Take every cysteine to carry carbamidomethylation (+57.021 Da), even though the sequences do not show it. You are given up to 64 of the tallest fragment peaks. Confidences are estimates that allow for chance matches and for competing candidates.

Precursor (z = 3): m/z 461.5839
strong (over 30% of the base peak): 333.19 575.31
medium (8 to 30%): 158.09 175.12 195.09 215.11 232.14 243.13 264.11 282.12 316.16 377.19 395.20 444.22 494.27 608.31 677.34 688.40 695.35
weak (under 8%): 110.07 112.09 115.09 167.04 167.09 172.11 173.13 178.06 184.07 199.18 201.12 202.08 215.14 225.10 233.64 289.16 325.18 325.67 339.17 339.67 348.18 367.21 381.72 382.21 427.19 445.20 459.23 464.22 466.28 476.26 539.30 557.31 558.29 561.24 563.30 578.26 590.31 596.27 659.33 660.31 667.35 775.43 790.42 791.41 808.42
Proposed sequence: GHSLVNSLIETGR 0.99
Calculated monoisotopic mass: 1381.7314 Da
Explained intensity: 88%
Bond coverage: 10 of 12
Neutral mass: 1381.730 Da
Residues the ladder does not order: G1-H2, I9-E10
Peak assignments: 575.31 -> y5; 333.19 -> y3; 494.27 -> b5; 444.22 -> y4-H2O; 677.34 -> b7-H2O; 695.35 -> b7; 282.12 -> b3; 395.20 -> b4; 195.09 -> b2; 175.12 -> y1; 377.19 -> b4-H2O; 608.31 -> b6; 158.09 -> y1-NH3; 316.16 -> y3-NH3; 215.11 -> y2-NH3; 264.11 -> b3-H2O; 232.14 -> y2; 243.13 -> int IE; 688.40 -> y6; 173.13 -> int SL-CO; 110.07 -> immonium H; 466.28 -> a5; 476.26 -> b5-H2O; 215.14 -> int IE-CO; 339.17 -> b7-H2O(2+); 445.20 -> y4-NH3; 201.12 -> int SL; 348.18 -> b7(2+); 367.21 -> a4; 790.42 -> b8-H2O; 775.43 -> y7; 667.35 -> a7; 167.09 -> a2; 808.42 -> b8; 184.07 -> int NS-H2O; 557.31 -> y5-H2O; 558.29 -> y5-NH3; 202.08 -> int NS; 339.67 -> b7-NH3(2+); 791.41 -> b8-NH3; 112.09 -> immonium R-NH3; 225.10 -> int HS; 590.31 -> b6-H2O

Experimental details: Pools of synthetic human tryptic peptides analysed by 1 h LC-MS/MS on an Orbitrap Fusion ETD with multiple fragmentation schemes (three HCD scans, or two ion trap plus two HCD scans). Recorded for this sample: run type: standard. The peptide ions were fragmented by HCD. The peptides are synthetic standards.